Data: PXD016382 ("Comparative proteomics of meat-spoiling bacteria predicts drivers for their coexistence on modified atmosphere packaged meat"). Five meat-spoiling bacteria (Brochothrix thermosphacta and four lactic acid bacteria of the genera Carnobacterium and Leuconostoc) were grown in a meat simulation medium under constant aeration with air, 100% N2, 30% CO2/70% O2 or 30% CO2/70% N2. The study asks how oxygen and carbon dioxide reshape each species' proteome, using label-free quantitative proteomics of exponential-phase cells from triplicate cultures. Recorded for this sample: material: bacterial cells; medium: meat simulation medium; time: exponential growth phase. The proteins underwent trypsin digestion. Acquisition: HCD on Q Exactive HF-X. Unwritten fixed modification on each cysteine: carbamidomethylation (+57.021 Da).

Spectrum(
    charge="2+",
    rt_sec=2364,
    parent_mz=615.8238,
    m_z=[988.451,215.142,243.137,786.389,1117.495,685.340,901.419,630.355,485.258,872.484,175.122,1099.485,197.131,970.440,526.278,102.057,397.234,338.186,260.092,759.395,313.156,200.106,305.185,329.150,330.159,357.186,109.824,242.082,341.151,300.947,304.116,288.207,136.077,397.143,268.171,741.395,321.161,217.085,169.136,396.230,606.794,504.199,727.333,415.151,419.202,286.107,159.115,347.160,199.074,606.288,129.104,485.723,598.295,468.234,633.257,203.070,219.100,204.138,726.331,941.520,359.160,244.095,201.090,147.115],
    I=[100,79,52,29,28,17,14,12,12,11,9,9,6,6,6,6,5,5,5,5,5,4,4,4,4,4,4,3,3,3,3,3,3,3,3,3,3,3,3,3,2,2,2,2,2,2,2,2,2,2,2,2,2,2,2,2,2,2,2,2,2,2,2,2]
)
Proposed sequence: GDSVLEPEVTGK (confidence 0.90)
Calculated mass: 1229.6139 Da | Precursor mass error: +15.5 ppm | Explained intensity: 11% | Protein match: DNA-binding response regulator (liaR, A0A1D2LZD5) | Protein's organism: Brochothrix thermosphacta | Precursor neutral mass: 1229.633 Da | Order taken from the database: G1-S3, P7-V9
Interpreted peaks:
ion	m/z
imm(E)	102.057
y(1)-H2O	129.104
y(1)	147.115
y(2)	204.138
b(3)-H2O	242.082
b(3)	260.092
y(3)	305.185
b(4)-H2O	341.151
b(4)	359.160
y(6)	630.355
y(7)-H2O	741.395
y(7)	759.395
y(8)	872.484